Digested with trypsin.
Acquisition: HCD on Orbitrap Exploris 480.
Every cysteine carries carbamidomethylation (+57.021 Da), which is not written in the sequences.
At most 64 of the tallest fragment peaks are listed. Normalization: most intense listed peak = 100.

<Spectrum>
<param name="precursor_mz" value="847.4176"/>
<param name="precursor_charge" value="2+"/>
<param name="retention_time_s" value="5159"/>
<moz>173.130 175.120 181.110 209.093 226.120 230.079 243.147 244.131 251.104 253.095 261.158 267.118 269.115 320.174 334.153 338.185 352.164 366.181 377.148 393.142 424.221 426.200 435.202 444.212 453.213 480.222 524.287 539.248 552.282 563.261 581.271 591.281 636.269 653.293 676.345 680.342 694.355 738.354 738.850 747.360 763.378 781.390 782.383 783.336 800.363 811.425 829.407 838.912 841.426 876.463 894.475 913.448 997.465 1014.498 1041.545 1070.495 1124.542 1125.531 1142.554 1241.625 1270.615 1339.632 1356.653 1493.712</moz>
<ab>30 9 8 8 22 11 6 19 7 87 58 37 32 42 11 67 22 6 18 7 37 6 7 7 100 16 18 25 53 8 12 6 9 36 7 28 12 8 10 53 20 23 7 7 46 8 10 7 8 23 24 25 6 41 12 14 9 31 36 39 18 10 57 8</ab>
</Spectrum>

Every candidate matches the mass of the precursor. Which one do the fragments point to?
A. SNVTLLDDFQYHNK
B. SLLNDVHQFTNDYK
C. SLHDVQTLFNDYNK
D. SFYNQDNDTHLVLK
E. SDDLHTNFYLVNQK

Pick C, SLHDVQTLFNDYNK. Matched b and y ions by option: 1 for A, 3 for B, 20 for C, 0 for D and 1 for E.

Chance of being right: 99%
Ions assigned:
b4	453.213
internal HD	253.095
b3	338.185
y2	261.158
y11	1356.653
y12^2	747.360
b5	552.282
y6	800.363
b3-H2O	320.174
y8	1014.498
y10	1241.625
y3	424.221
y5	653.293
y9	1142.554
y9-NH3	1125.531
a2	173.130
b6	680.342
y4	539.248
y7	913.448
b8	894.475
b7	781.390
b8-H2O	876.463
internal HDV	352.164
b7-H2O	763.378
y2-NH3	244.131
a5	524.287
b11	1270.615
internal FND	377.148
internal HDVQ	480.222
b9	1041.545
internal ND	230.079
y12-NH3^2	738.850
y11-NH3	1339.632
y9-H2O	1124.542
y5-NH3	636.269
y12	1493.712
y12-H2O^2	738.354
internal DVQT	444.212
y6-NH3	783.336
b4-H2O	435.202
internal NDY	393.142
p-NH3^2	838.912
y8-NH3	997.465
y2-H2O	243.147
internal LHD	366.181